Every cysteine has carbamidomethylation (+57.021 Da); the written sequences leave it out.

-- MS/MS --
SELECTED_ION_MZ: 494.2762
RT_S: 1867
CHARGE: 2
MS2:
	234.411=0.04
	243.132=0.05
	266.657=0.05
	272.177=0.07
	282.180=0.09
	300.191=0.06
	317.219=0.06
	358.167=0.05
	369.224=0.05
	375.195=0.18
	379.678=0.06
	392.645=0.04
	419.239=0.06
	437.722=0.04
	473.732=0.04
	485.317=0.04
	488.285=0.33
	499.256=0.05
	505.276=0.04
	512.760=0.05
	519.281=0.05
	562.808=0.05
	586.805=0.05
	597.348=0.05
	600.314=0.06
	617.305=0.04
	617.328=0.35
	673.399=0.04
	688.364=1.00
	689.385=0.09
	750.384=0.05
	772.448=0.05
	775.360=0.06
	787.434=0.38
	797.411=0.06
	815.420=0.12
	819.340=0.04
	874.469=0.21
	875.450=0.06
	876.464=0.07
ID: LSVAEIAER
Estimated confidence: confident
Elemental formula: C42H74N12O15 | Theoretical neutral mass: 986.5397 Da | Precursor error: -1.8 ppm | Bond coverage: 5 of 8 | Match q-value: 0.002 | Measured neutral mass: 986.538 Da | Termini: one end was not made by the enzyme
Ion assignments:
mz,ion
488.29,y4
617.33,y5
688.36,y6
787.43,y7
874.47,y8
300.19,b3
282.18,b3-H2O

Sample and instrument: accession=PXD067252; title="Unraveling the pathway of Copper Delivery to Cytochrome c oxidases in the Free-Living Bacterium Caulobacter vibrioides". The sample under study is from Caulobacter vibrioides NA1000. Sample conditions: strain: NA1000; material: whole cells. Digestion enzyme: trypsin. Spectra from timsTOF Pro.